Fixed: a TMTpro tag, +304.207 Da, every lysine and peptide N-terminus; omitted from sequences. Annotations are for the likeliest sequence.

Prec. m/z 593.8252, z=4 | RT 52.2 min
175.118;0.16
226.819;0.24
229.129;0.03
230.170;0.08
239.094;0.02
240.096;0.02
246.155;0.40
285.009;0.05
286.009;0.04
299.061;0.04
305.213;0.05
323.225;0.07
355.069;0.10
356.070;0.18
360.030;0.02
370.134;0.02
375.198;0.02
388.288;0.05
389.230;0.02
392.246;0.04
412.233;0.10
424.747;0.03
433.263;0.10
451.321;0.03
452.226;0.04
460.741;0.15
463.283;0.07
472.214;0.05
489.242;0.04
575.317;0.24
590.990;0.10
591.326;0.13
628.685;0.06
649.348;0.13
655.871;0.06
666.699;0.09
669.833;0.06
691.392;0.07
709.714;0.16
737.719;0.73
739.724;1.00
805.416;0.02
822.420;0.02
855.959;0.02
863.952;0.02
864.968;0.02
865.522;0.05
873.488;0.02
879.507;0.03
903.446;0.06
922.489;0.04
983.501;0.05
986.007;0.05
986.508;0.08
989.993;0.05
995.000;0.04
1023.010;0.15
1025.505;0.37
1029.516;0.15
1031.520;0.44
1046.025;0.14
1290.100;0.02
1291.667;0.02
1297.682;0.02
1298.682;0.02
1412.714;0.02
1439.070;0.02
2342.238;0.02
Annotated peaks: 175.118 = y1; 229.129 = y2-NH3; 246.155 = y2; 305.213 = tag ion; 375.198 = y3; 392.246 = b1; 452.226 = b6-NH3++; 460.741 = b6++; 463.283 = b2; 472.214 = y4-NH3; 489.242 = y4; 575.317 = y12+++; 590.990 = b11+++; 591.326 = b11+++ isotope; 628.685 = b12+++; 649.348 = b4; 655.871 = y8++; 666.699 = b13+++; 669.833 = b10++; 691.392 = y9++; 709.714 = b14+++; 903.446 = b6-NH3
Best hit: SAADRDAAFEKINEAR
Confidence: 99%
Modified residues: only the fixed ones
Elemental formula: C89[13C]14H168N26[15N]4O33
Calculated monoisotopic mass: 2371.2741 Da
Error: -1.0 ppm
Matched intensity: 31%
Cleavages seen: 12 of 15
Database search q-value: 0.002

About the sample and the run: The proteins underwent trypsin digestion. Measured on Orbitrap Fusion Lumos.